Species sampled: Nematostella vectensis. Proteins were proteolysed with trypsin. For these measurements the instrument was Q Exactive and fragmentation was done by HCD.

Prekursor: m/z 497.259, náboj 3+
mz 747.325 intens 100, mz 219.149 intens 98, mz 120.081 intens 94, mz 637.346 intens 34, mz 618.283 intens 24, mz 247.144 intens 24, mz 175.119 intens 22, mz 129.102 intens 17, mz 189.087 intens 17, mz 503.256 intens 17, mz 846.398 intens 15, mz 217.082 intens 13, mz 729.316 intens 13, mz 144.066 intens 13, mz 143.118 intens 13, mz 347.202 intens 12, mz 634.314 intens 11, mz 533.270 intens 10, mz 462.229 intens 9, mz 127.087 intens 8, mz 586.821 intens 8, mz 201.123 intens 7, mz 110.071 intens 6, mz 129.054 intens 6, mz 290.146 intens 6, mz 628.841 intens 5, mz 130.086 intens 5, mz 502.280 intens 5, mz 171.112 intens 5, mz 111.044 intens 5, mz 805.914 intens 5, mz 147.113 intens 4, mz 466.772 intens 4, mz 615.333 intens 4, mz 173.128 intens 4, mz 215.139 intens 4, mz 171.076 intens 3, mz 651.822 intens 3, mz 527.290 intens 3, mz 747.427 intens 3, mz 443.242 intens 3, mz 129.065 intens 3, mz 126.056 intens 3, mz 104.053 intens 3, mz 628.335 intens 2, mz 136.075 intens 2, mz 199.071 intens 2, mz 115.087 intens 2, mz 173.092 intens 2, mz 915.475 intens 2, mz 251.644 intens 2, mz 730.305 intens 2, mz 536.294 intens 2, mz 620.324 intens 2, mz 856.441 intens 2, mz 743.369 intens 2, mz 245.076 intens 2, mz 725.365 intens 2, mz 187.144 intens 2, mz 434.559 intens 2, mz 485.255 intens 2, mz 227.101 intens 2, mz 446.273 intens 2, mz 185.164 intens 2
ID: DTTTRPALTADTAR [almost certain]
PTMs: none
Backbone bonds with an ion: 10 of 13
Protein match: Choline/carnitine acyltransferase domain-containing protein (NEMVEDRAFT_v1g142311, A7T1X4)
Ion assignments: 175.12: y1, 347.20: y3, 462.23: y4, 533.27: y5, 634.31: y6, 915.48: y9, 536.29: y10^2, 586.82: y11^2, 637.35: y12^2, 217.08: b2, 743.37: b7, 856.44: b8, 527.29: y10-H2O^2, 628.34: y12-H2O^2, 628.84: y12-NH3^2, 199.07: b2-H2O, 725.37: b7-H2O, 189.09: a2